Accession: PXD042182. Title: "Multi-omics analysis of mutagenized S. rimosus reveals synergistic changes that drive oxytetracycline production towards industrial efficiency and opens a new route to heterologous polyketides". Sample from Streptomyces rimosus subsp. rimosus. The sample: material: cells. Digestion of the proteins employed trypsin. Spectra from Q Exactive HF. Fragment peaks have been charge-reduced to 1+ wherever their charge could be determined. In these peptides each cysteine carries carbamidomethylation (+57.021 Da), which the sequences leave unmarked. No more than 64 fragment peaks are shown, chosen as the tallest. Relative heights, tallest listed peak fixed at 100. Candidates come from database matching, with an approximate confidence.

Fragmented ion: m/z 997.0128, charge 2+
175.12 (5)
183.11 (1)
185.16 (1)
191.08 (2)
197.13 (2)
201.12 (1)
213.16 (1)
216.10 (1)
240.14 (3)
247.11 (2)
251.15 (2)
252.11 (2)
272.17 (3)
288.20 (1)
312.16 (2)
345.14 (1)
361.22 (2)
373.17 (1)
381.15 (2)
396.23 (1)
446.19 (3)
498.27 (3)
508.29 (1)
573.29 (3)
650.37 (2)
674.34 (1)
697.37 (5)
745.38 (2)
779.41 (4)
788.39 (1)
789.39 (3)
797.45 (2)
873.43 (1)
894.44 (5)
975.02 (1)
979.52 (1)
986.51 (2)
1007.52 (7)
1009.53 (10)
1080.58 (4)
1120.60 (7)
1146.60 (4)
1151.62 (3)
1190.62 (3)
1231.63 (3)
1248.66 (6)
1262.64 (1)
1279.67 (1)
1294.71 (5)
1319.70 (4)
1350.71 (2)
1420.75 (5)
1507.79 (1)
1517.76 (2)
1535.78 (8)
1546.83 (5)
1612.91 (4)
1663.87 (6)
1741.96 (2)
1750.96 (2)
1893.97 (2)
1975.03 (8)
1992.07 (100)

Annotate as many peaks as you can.
y1 175.12 | b2-H2O 183.11 | b2 201.12 | b3-H2O 312.16 | y3 361.22 | int. EKD 373.17 | y4 508.29 | b5 573.29 | y6 650.37 | b6 674.34 | b7 745.38 | y7 779.41 | b8 873.43 | y8 894.44 | b9 986.51 | y9 1007.52 | y10 1120.60 | y11-NH3 1231.63 | y11 1248.66 | y12 1319.70 | y13 1420.75 | y14-H2O 1517.76 | y14 1535.78 | y15 1663.87 | y17 1893.97

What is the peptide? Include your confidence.
VTEKDTAQILDEAAFSVR
Confidence: 99%

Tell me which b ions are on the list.
b2, b5, b6, b7, b8 and b9.